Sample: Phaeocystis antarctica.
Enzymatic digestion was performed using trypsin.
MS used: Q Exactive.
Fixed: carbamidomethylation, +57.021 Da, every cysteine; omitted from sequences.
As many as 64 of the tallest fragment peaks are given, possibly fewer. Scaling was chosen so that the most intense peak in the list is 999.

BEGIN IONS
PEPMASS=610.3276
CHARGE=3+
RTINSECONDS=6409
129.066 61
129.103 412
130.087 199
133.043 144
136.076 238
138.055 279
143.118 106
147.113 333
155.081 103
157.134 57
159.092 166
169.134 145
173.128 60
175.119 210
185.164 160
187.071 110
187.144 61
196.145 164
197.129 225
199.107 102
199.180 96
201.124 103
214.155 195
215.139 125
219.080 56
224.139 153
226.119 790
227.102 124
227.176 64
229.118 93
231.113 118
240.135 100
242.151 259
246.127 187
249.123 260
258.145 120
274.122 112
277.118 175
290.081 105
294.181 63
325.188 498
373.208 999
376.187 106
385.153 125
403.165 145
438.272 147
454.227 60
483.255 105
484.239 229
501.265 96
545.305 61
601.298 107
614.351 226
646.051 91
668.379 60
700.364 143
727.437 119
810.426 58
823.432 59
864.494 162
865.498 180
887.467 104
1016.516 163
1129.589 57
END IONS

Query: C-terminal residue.
K = lysine.

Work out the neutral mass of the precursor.
From (m/z − 1.00728) × 3 we get 1827.961 Da.

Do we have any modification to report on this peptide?
No, there is none to report.

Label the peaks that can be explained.
m/z 129.103: y1-H2O
m/z 130.087: y1-NH3
m/z 133.043: C(cam) immonium
m/z 147.113: y1
m/z 249.123: a2
m/z 258.145: y2-H2O
m/z 277.118: b2
m/z 325.188: int. VPQ
m/z 373.208: y3
m/z 376.187: b3
m/z 385.153: int. IEC-H2O
m/z 403.165: int. IEC
m/z 438.272: int. PQVI
m/z 483.255: y4-H2O
m/z 484.239: y4-NH3
m/z 501.265: y4
m/z 601.298: b5
m/z 614.351: y5
m/z 700.364: b6
m/z 727.437: y6
m/z 887.467: y7
m/z 1016.516: y8
m/z 1129.589: y9

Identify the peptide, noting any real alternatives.
EFVPQVIECILQPEK (90%)